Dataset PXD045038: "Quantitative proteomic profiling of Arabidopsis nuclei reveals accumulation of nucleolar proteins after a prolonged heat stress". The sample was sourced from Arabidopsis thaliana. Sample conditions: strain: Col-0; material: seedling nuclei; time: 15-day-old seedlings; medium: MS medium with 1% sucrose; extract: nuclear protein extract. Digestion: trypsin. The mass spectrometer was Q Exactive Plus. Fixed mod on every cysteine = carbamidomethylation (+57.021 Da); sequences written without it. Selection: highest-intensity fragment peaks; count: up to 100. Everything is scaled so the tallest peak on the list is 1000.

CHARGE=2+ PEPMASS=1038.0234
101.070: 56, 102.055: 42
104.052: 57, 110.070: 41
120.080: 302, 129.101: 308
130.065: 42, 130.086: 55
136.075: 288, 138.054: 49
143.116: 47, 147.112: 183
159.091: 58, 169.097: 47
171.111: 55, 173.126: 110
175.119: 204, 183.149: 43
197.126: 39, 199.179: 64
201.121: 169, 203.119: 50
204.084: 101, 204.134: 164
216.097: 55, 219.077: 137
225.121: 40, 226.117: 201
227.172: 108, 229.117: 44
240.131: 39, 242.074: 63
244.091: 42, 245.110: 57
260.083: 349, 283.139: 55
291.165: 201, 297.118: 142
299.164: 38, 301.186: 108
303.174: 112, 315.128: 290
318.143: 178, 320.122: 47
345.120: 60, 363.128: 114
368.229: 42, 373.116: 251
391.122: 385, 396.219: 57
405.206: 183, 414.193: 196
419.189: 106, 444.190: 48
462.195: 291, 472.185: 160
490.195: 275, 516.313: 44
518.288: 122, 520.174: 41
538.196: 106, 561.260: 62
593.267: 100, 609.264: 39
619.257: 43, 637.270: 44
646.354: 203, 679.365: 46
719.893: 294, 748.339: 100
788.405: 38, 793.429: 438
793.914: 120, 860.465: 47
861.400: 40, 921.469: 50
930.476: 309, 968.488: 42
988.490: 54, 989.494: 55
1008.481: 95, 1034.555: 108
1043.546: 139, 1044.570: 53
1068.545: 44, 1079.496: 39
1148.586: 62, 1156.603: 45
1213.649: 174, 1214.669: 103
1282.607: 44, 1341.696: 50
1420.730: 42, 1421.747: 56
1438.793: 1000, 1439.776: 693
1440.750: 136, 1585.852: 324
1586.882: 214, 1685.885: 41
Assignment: GDSMVFPQGLLHFQLNSGK
P(correct): 0.99
Mods: none; Elemental formula: C93H143N25O27S; Theoretical neutral mass: 2074.0306 Da; Precursor neutral mass: 2074.032 Da
Identified fragments:
  101.070 Imm-Q
  104.052 Imm-M
  110.070 Imm-H
  120.080 Imm-F
  129.101 y1-H2O+
  130.086 y1-NH3+
  143.116 internal GL-CO
  147.112 y1+
  171.111 internal GL
  199.179 internal LL-CO
  204.134 y2+
  219.077 internal SM
  226.117 internal PQ
  227.172 internal LL
  242.074 b3-H2O+
  260.083 b3+
  283.139 internal PQG
  291.165 y3+
  373.116 b4-H2O+
  391.122 b4+
  405.206 y4+
  472.185 b5-H2O+
  490.195 b5+
  518.288 y5+
  609.264 a6+
  619.257 b6-H2O+
  637.270 b6+
  646.354 y6+
  719.893 y13++
  793.429 y7+
  930.476 y8+
  1043.546 y9+
  1213.649 y11+
  1282.607 b12+
  1421.747 y13-NH3+
  1438.793 y13+
  1585.852 y14+